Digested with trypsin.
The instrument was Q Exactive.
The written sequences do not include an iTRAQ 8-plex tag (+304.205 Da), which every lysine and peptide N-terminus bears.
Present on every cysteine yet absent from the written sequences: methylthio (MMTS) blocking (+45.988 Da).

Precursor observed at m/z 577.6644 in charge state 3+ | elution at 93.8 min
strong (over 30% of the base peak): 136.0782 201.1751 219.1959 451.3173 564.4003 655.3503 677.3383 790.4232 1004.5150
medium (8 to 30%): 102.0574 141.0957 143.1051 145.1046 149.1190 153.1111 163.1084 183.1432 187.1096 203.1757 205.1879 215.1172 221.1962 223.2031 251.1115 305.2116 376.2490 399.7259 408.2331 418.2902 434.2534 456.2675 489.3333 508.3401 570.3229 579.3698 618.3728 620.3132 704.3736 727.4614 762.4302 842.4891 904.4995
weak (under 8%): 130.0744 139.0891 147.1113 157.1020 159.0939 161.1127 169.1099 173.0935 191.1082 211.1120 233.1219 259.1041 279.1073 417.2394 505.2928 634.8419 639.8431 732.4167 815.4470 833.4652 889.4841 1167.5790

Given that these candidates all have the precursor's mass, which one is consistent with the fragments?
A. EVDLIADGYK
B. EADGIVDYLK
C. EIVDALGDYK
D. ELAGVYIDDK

Chosen: B (EADGIVDYLK). Number of matched b and y ions: 2 for A, 12 for B, 2 for C and 3 for D.

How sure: 0.99
What each peak is: {"y1": 451.3173, "b4": 677.3383, "b5": 790.4232, "b7": 1004.5150, "y2": 564.4003, "intact tag": 305.2116, "b1": 434.2534, "y4": 842.4891, "a5": 762.4302, "b3": 620.3132, "y3": 727.4614, "b2": 505.2928, "b6": 889.4841, "b8": 1167.5790}